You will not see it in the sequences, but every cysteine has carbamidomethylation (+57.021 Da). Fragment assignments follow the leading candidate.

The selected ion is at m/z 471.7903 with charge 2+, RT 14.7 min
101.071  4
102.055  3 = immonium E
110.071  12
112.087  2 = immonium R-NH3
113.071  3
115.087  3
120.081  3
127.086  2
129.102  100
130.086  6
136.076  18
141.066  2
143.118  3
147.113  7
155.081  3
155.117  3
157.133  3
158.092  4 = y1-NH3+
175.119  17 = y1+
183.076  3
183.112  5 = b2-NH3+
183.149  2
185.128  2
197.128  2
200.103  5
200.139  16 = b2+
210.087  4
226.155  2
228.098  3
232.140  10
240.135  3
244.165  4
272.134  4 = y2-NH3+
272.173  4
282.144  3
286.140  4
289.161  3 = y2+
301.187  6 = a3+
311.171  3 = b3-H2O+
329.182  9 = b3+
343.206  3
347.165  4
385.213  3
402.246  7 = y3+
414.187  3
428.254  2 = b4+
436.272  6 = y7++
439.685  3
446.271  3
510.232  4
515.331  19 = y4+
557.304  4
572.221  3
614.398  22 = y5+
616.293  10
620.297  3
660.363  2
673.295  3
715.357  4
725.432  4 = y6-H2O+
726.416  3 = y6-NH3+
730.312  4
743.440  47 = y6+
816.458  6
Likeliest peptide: AKEVIINR, near certain, 99%
Explained intensity: 39% | Backbone bonds with an ion: 7 of 7 | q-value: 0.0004 | Order taken from the database: none

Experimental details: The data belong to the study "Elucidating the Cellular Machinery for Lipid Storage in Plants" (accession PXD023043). The sample is from Nicotiana benthamiana. The sample: material: leaf GFP affinity capture eluate; extract: GFP-Trap pull-down, in-gel trypsin digest. Protein digestion was performed with trypsin. Instrument used: Q Exactive.